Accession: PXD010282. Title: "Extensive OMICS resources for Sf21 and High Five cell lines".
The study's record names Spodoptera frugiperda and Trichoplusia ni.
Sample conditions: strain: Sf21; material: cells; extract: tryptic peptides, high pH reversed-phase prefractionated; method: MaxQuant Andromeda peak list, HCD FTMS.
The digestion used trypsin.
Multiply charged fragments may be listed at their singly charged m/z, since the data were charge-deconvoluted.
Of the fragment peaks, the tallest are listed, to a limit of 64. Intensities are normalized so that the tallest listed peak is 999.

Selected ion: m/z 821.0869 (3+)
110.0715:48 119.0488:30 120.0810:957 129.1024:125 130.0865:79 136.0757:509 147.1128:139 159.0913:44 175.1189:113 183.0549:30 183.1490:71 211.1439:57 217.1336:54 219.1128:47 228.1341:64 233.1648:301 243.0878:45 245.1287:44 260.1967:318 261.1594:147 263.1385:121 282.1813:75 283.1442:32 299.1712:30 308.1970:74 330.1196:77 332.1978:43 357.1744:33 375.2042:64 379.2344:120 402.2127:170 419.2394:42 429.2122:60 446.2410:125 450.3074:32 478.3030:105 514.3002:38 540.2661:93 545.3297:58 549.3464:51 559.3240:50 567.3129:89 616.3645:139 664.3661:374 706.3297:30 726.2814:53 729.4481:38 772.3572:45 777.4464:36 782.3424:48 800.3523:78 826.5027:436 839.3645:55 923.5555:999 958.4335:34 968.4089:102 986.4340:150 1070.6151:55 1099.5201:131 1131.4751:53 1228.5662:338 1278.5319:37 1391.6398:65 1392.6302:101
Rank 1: LFADESHWLEYFPPLAVADLK
ID confidence: 99%
Share of listed intensity explained: 75%
Bonds covered: 14 of 20
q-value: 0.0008
Precursor neutral mass: 2460.239 Da
Annotated peaks: 110.0715: immonium H | 120.0810: immonium F | 129.1024: y1-H2O | 130.0865: y1-NH3 | 136.0757: immonium Y | 147.1128: y1 | 159.0913: immonium W | 183.1490: int. PL-CO | 211.1439: int. PL | 217.1336: int. FP-CO | 219.1128: int. FA | 233.1648: a2 | 245.1287: int. FP | 260.1967: y2 | 261.1594: b2 | 282.1813: int. PLA | 308.1970: int. PPL | 332.1978: b3 | 357.1744: int. AVAD | 379.2344: int. PPLA | 429.2122: b4-H2O | 478.3030: int. PPLAV | 545.3297: y5 | 567.3129: int. PLAVAD | 616.3645: y6 | 729.4481: y7 | 772.3572: a7 | 782.3424: b7-H2O | 800.3523: b7 | 826.5027: y8 | 923.5555: y9 | 986.4340: b8 | 1070.6151: y10 | 1099.5201: b9 | 1228.5662: b10 | 1391.6398: b11